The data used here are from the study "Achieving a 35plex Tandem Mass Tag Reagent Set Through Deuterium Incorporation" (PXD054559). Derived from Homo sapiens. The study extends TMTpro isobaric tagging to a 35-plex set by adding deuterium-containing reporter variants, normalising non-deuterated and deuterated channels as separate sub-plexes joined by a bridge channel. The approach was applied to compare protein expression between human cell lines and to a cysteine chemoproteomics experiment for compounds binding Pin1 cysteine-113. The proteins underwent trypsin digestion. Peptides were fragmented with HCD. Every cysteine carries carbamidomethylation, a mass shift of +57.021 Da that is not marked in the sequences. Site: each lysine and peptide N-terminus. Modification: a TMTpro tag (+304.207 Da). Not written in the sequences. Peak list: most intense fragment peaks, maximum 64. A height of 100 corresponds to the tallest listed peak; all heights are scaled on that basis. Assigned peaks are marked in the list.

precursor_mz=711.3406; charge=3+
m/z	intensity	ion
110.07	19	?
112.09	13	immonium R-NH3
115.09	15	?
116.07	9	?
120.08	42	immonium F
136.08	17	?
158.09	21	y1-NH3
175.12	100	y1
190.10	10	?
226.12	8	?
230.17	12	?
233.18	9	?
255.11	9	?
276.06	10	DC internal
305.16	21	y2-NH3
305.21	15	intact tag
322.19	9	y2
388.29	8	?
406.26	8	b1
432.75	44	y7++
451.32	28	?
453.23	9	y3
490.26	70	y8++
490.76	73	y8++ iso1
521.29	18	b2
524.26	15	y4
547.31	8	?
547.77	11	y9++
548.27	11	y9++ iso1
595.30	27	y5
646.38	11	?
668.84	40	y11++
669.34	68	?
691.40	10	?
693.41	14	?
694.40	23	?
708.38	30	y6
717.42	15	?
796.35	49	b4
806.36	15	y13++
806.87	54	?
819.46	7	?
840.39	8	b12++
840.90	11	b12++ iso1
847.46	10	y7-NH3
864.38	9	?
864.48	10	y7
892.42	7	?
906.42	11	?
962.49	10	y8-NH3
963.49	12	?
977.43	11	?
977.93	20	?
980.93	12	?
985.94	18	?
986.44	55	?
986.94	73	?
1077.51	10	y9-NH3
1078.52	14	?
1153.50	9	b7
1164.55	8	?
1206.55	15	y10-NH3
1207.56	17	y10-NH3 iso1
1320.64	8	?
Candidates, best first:
- TDCDIEDDRLAAMFR, very high
Mods: only the fixed ones
Molecular formula: C82[13C]7H143N23[15N]2O31S2
Theoretical neutral mass: 2130.9999 Da
Precursor mass error: +0.0 ppm
Explained intensity: 55%
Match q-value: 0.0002
Organism: Homo sapiens
Observed mass: 2131.000 Da
Stretches of unproven order: C3-D4, I5-E6